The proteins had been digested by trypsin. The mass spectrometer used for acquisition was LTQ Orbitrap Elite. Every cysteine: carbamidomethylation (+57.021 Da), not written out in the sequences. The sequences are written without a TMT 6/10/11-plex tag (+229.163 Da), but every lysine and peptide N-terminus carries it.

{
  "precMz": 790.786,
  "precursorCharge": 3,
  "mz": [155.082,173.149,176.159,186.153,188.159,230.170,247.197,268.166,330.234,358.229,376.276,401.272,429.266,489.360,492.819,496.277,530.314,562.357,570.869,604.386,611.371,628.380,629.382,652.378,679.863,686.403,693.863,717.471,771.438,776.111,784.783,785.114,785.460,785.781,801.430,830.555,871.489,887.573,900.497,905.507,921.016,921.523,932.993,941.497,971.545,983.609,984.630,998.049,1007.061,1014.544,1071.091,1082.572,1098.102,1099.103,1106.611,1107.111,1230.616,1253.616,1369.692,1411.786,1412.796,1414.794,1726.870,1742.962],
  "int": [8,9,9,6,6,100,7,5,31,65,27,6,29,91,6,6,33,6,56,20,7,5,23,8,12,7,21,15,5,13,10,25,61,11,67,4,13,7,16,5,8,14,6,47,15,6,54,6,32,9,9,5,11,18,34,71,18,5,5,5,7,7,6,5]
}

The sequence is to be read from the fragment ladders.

With m/z 790.786 and charge 3+, the precursor has a neutral mass of 2369.336 Da.

Here is the y series, read from the C-terminus and starting from water plus a proton (19.018):
y1 376.276: +357.258 = K(+229.16)
y2 489.360: +113.084 = L/I
y3 604.386: +115.026 = D
y4 717.471: +113.085 = L/I
y5 830.555: +113.084 = L/I
y6 887.573: +57.018 = G
y7 984.630: +97.057 = P
Delta (MH+ - last y): 1385.71 = an unassigned stretch

From the N-terminus, the b series, with one proton (1.007) as its origin:
b1 358.229: +357.222 = Q with the terminal +229.16
b2 429.266: +71.037 = A
b3 530.314: +101.048 = T
b4 629.382: +99.068 = V
b5 686.403: +57.021 = G
b6 801.430: +115.027 = D
b7 900.497: +99.067 = V
b8 1014.544: +114.047 = N
b10 1230.616: +216.072 = tentatively D + T, or E + S, order unknown

Between the cleavages of b 1230.616 and y 984.630, by the precursor mass: 156.10 = R

These singly charged ions give only part of the sequence: QATVGDVN[216.072 Da]RPGLLDLK. Any L could be I.

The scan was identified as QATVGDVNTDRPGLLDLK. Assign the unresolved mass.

TD weighs 216.075, for the gap of 216.072.
Calculated mass 2369.332 Da; observed 2369.336 Da.

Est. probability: 99%
What each peak is: 155.082 -> internal PG, 230.170 -> intact tag, 268.166 -> internal PGL, 330.234 -> a1, 358.229 -> b1, 376.276 -> y1, 401.272 -> a2, 429.266 -> b2, 489.360 -> y2, 492.819 -> y7++, 496.277 -> internal PGLLD, 530.314 -> b3, 562.357 -> y8-NH3++, 570.869 -> y8++, 604.386 -> y3, 611.371 -> b4-H2O, 628.380 -> y9++, 629.382 -> b4, 686.403 -> b5, 693.863 -> b11++, 717.471 -> y4, 784.783 -> parent-H2O+++, 785.114 -> parent-NH3+++, 785.460 -> y12++, 801.430 -> b6, 830.555 -> y5, 871.489 -> y14++, 887.573 -> y6, 900.497 -> b7, 921.016 -> y15++, 921.523 -> y15++ M+1, 941.497 -> b16++, 971.545 -> y16++, 984.630 -> y7, 1007.061 -> y17++, 1014.544 -> b8, 1230.616 -> b10, 1369.692 -> b11-NH3